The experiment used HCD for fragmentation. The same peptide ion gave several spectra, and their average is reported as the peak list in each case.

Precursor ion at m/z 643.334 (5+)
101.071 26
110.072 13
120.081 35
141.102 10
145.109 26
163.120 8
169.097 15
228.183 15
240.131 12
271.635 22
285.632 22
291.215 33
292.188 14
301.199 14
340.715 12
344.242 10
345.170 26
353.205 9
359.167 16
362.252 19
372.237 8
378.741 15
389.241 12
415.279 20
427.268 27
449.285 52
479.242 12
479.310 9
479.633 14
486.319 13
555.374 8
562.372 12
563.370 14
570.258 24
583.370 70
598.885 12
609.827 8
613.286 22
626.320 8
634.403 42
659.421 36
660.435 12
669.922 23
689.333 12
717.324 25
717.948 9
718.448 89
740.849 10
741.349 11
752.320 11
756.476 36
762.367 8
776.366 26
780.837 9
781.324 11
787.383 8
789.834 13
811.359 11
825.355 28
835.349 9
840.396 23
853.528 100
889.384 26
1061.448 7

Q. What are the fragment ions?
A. y1 +K[+144.1021] 291.215; y2 +A 362.252; y3 +S 449.285; y4 +L 562.372; y5 +P 659.421; y6 +P 756.476; y6(2+) 378.741; y7 +P 853.528; y7(2+) 427.268; y8(2+) +K[+144.1021] 563.370; y9(2+) +A 598.885; y10(2+) +A 634.403; y11(2+) +A 669.922; y12(2+) +P 718.448; b2 +[+144.1021]-AH 353.205; b4 +GC[+57.0215] 570.258; b4(2+) 285.632; b5 +F 717.324; b5(2+) 359.167; b13(2+) 789.834; b14(2+) +A 825.355; b15(2+) +Q 889.384; b20(3+) 787.383; y2-H2O 344.242; b10-H3PO4(2+) 613.286; b12-H2O(2+) 752.320; b13-H3PO4(2+) 740.849; b13-H2O(2+) 780.837; b13-NH3(2+) 781.324; b14-H3PO4(2+) 776.366; b15-H3PO4(2+) 840.396; a5 689.333; int. PA-CO 141.102; int. PA 169.097; int. PAA 240.131; int. AAK[+144.1021] 415.279; int. AAAK[+144.1021] 486.319; int. PAAAK[+144.1021] 583.370; imm Q 101.071; imm H 110.072; imm F 120.081; cleaved tag 145.109; y5 M+1 660.435; b13-H3PO4(2+) M+1 741.349

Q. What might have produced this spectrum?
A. {"[+144.1021]-AHGC[+57.0215]FPEGRS[+79.9663]PTGAQPAAAK[+144.1021]PPPLSAK[+144.1021]": 0.98}

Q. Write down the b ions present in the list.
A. b2, b4, b5, b13, b14, b15 and b20.

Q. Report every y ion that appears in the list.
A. y1, y2, y3, y4, y5, y6, y7, y8, y9, y10, y11 and y12.

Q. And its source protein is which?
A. Interferon regulatory factor 2-binding protein 2 (Irf2bp2, E9Q1P8), residues 62 to 88.

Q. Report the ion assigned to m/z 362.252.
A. The peak at m/z 362.252 is y2: the last 2 residues (AK), charge 1+.